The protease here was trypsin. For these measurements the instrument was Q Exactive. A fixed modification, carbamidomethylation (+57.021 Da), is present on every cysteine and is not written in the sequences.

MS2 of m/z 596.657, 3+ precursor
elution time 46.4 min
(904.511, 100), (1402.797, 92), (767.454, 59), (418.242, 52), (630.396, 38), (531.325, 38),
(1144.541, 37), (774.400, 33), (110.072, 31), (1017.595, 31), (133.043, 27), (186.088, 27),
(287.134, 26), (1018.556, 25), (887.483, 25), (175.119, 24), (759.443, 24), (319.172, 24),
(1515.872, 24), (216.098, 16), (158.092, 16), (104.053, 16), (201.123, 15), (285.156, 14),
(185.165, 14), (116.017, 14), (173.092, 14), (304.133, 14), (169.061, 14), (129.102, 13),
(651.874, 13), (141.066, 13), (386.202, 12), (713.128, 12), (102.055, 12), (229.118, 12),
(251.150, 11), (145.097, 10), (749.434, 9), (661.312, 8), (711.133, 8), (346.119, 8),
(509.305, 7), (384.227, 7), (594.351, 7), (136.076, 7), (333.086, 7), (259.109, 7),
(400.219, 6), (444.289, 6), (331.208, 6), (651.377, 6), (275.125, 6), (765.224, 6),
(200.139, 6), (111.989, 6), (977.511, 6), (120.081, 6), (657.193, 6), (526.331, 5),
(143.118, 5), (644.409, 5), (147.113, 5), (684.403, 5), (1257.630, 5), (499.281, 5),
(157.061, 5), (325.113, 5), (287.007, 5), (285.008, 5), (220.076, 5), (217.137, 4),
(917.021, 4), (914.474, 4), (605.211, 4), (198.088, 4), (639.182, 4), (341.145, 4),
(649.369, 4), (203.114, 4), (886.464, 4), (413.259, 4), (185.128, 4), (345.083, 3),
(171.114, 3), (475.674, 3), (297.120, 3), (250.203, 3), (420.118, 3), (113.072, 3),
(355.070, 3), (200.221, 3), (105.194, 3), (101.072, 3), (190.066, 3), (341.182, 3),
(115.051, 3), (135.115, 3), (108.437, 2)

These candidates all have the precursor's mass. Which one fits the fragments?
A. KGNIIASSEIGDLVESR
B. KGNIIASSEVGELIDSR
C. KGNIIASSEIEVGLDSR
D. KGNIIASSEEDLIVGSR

D
Match counts for b and y ions: 3 for A, 3 for B, 3 for C and 10 for D.

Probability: 0.99
Peaks accounted for: 418.242 = y4, 531.325 = y5, 1144.541 = b11, 175.119 = y1, 759.443 = y7, 319.172 = y3, 158.092 = y1-NH3, 102.055 = imm. E, 509.305 = b5-NH3, 526.331 = b5, 644.409 = y6, 684.403 = b7, 1257.630 = b12